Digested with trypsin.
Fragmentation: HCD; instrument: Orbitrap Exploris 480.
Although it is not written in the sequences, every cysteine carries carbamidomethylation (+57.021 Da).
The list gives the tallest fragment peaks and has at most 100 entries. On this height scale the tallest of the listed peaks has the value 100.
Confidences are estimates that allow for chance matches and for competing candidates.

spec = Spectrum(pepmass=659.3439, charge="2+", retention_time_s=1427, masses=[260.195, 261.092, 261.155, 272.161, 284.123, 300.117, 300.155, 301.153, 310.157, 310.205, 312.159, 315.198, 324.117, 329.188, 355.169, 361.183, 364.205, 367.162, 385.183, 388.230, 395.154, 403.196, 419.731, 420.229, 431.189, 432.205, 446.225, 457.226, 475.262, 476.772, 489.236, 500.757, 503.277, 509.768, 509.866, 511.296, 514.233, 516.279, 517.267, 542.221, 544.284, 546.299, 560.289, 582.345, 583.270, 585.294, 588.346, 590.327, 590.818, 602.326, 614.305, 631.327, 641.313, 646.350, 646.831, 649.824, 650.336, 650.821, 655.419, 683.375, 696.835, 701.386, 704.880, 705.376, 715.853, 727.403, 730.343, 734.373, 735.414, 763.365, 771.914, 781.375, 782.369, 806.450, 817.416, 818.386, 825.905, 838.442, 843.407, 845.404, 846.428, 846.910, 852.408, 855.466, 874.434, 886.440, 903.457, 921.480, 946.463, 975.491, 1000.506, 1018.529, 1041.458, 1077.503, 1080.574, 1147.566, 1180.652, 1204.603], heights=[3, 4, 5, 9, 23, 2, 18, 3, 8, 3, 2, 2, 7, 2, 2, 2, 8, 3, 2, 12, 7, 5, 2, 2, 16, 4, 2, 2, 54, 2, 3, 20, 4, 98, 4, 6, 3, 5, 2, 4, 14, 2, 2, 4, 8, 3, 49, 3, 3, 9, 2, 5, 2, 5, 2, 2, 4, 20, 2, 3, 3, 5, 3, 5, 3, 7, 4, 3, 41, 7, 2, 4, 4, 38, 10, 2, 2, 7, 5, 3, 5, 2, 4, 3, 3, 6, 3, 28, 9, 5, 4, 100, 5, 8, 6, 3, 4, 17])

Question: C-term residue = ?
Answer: R, that is, arginine.

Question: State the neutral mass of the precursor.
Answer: 1316.673 Da, where the mass equals 2 times (m/z − 1.00728).

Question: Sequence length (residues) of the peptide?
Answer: Residue count: 13.

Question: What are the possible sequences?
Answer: LGEPDAFISGVGR
Estimated confidence: 0.99

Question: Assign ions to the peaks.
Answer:
ion	m/z
a3	272.161
GEP internal	284.123
b3	300.155
SGVG internal	301.153
y4	388.230
PDAF internal	431.189
y5	475.262
y10++	509.768
b6	583.270
y6	588.346
precursor-H2O++	650.336
b7	730.343
y7	735.414
y8	806.450
y9	921.480
y10	1018.529
y11	1147.566
y12	1204.603